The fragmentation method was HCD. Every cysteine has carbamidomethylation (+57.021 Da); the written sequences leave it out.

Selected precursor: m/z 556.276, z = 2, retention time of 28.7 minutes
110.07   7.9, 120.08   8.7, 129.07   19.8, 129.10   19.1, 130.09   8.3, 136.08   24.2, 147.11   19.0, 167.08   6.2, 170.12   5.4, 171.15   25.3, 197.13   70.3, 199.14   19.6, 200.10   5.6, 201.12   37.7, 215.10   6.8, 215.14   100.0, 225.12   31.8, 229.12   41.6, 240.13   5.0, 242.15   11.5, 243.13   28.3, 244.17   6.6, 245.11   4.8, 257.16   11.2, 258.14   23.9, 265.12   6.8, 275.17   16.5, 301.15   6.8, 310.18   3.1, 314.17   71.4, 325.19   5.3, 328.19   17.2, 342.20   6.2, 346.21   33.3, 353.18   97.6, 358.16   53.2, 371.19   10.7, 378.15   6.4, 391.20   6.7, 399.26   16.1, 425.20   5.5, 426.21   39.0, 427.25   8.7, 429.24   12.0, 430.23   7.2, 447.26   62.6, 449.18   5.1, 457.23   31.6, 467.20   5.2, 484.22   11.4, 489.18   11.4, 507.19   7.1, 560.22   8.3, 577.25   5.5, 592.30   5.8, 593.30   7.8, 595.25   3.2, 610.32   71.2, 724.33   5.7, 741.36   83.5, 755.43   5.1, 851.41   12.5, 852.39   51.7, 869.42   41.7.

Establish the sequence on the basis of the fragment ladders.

The 2+ precursor at m/z 556.276 corresponds to a neutral mass of 1110.537 Da.

y series | from C-terminus | start H2O + H+ (19.018):
y1 147.11: +128.09 = K
y2 275.17: +128.06 = Q
y3 346.21: +71.04 = A
y4 447.26: +101.05 = T
y5 610.32: +163.06 = Y
y6 741.36: +131.04 = M
y7 869.42: +128.06 = Q
What remains between the final y ion and the whole peptide (MH+)? 242.12 = a gap (could be E + L/I, or K + N, in either order)

b fragments, read from the N-terminus, starting with one proton (1.007):
b2 243.13: +242.12 = a gap (could be E + L/I, or K + N, in either order)
b3 371.19: +128.06 = Q

Sequence with mass gaps: {242.12}QMYTAQK.

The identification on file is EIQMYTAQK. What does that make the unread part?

EI accounts for the 242.12 gap (calc. 242.127).
Peptide mass: 1110.538 Da (calculated).

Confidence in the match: firm
Ions assigned: 215.14: a2; 353.18: b3-H2O; 741.36: y6; 610.32: y5; 447.26: y4; 852.39: y7-NH3; 869.42: y7; 426.21: y7-H2O^2+; 346.21: y3; 225.12: b2-H2O; 243.13: b2; 136.08: Y immonium; 258.14: y2-NH3; 129.10: y1-H2O; 147.11: y1; 275.17: y2; 851.41: y7-H2O; 242.15: internal IQ; 484.22: b4-H2O; 257.16: y2-H2O; 371.19: b3; 130.09: y1-NH3; 430.23: y4-NH3; 265.12: internal YT; 301.15: internal TAQ; 592.30: y5-H2O; 724.33: y6-NH3; 200.10: internal AQ